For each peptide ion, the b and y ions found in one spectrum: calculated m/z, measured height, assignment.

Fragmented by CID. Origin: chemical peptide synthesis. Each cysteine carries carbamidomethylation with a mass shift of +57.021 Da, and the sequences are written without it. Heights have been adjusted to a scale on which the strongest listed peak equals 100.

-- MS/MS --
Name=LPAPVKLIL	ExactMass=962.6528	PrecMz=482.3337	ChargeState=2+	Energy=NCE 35
peak|m/z|Height|label
1|850.576|6|y8
2|832.565|19|b8
3|753.523|30|y7
4|719.481|10|b7
5|682.486|52|y6
6|606.397|7|b6
7|585.433|3|y5
8|425.792|100|y8^2
9|416.786|37|b8^2
10|377.265|15|y7^2
11|360.244|9|b7^2
12|341.747|15|y6^2
13|282.181|17|b3
14|245.186|4|y2
15|211.144|15|b2

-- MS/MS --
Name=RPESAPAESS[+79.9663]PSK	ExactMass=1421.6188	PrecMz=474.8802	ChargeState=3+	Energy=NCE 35
peak|m/z|Height|label
1|882.360|2|y8
2|785.308|3|y7
3|714.271|5|y6
4|709.363|2|b7
5|638.326|7|b6
6|633.766|2|y12^2
7|595.248|1|b11^2
8|585.228|9|y5
9|546.721|3|b10^2
10|541.273|26|b5
11|520.718|2|y10^2
12|498.196|5|y4
13|463.222|35|b9^2
14|441.684|100|y8^2
15|419.706|12|b8^2
16|393.157|3|y7^2
17|383.204|1|b3
18|357.639|6|y6^2
19|355.185|11|b7^2
20|331.198|3|y3
21|319.666|9|b6^2
22|293.118|2|y5^2
23|271.140|2|b5^2
24|254.161|2|b2
25|192.106|1|b3^2
26|147.113|1|y1

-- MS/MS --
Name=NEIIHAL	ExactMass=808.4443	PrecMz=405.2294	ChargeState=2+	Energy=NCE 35
peak|m/z|Height|label
1|695.409|2|y6
2|678.357|5|b6
3|607.320|3|b5
4|566.366|100|y5
5|470.261|7|b4
6|453.282|70|y4
7|357.177|41|b3
8|348.208|6|y6^2
9|340.198|26|y3
10|339.682|6|b6^2
11|244.093|55|b2
12|227.145|3|y4^2
13|203.139|2|y2
14|132.102|3|y1

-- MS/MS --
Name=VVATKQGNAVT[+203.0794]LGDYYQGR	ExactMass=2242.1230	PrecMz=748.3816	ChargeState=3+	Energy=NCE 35
peak|m/z|Height|label
1|1275.585|10|y9
2|1072.535|17|y18^2
3|1006.502|3|b17^2
4|987.482|7|y16^2
5|971.458|15|y8
6|968.552|18|b10
7|942.473|2|b16^2
8|936.958|1|y15^2
9|872.910|4|y14^2
10|869.484|9|b9
11|860.941|12|b15^2
12|858.374|100|y7
13|801.353|18|y6
14|798.447|3|b8
15|779.410|1|b14^2
16|723.349|1|y11^2
17|721.896|3|b13^2
18|693.385|45|b12^2
19|687.830|6|y10^2
20|686.326|16|y5
21|684.404|4|b7
22|638.296|6|y9^2
23|636.843|6|b11^2
24|627.382|4|b6
25|523.262|22|y4
26|499.324|4|b5
27|486.233|8|y8^2
28|484.780|16|b10^2
29|435.246|3|b9^2
30|401.180|1|y6^2
31|371.229|2|b4
32|360.199|8|y3
33|232.140|4|y2